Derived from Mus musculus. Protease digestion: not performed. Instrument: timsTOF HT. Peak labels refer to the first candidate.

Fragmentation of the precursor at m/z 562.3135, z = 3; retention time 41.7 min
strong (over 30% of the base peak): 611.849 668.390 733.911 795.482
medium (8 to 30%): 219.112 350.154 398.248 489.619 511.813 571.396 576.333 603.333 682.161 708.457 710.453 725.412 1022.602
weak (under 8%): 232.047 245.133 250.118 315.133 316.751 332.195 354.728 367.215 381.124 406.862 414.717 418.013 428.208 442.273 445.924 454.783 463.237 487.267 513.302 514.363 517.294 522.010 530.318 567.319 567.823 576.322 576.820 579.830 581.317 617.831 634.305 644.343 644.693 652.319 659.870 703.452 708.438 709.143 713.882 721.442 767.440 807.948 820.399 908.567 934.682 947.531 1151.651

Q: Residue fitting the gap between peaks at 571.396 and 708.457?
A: The spacing of 137.061 matches histidine (H), whose residue mass is 137.059.

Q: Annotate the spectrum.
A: 514.36 y4; 571.40 y5 +G; 708.46 y6 +H; 354.73 y6++; 795.48 y7 +S; 398.25 y7++; 908.57 y8 +I; 454.78 y8++; 1022.60 y9 +N; 511.81 y9++; 1151.65 y10 +E; 576.33 y10++; 611.85 y11++ +A; 668.39 y12++ +L; 733.91 y13++ +M; 219.11 b2 +AF; 350.15 b3 +M; 463.24 b4 +L; 567.32 y10-H2O++; 567.82 y10-NH3++; 603.33 y11-NH3++; 659.87 y12-NH3++; 634.31 b12-NH3++; 245.13 internal ML

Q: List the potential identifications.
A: AFMLAENISHGLLLR
Probability: 99%

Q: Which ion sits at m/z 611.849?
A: At m/z 611.849: y11++, corresponding to the last 11 residues (AENISHGLLLR), charge 2+.

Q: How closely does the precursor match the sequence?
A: The error is +3.3 ppm, given a calculated m/z of 562.3116.